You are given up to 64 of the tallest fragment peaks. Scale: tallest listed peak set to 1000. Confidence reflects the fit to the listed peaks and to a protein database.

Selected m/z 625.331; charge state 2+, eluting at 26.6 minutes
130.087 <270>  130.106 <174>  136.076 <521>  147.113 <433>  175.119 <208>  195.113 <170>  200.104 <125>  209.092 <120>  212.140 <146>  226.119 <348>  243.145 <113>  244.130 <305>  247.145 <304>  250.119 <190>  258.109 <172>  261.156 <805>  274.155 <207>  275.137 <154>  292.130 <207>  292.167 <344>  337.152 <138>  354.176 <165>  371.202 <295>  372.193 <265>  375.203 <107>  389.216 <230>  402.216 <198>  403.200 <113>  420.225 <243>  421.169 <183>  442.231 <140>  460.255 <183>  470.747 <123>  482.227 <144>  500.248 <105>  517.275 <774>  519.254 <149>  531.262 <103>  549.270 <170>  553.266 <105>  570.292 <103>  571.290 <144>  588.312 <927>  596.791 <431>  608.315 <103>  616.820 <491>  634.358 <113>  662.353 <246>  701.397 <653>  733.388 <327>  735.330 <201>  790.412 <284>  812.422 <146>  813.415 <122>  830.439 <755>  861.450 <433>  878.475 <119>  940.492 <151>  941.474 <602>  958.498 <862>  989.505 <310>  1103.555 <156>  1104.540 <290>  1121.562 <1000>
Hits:
- KYQELAGAQNK (confidence 0.99)
PTMs: none
Chemical formula: C54H88N16O18
Cleavages seen: 10 of 10
Order taken from the database: none
Labelled peaks:
130.087  y1-NH3
136.076  immonium Y
147.113  y1
200.104  int(AQ)
243.145  y2-H2O
244.130  y2-NH3
258.109  int(QE)
261.156  y2
274.155  b2-H2O
275.137  b2-NH3
292.130  int(YQ)
292.167  b2
372.193  y3-NH3
389.216  y3
402.216  b3-H2O
403.200  b3-NH3
420.225  b3
442.231  int(QELA)
460.255  y4
470.747  y9-H2O^2+
500.248  y5-NH3
517.275  y5
531.262  b4-H2O
549.270  b4
571.290  y6-NH3
588.312  y6
616.820  parent-NH3^2+
634.358  a5
662.353  b5
701.397  y7
733.388  b6
790.412  b7
812.422  y8-H2O
813.415  y8-NH3
830.439  y8
861.450  b8
940.492  y9-H2O
941.474  y9-NH3
958.498  y9
989.505  b9
1103.555  b10
1104.540  y10-NH3
1121.562  y10

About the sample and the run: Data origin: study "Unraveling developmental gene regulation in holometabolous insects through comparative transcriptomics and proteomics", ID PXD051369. The analysed material came from Bombyx mori. Sample details: material: whole animal; time: pupa, day 3 post-pupation; stage: pupa. Digestion enzyme: trypsin. Instrument: Orbitrap Exploris 480, HCD.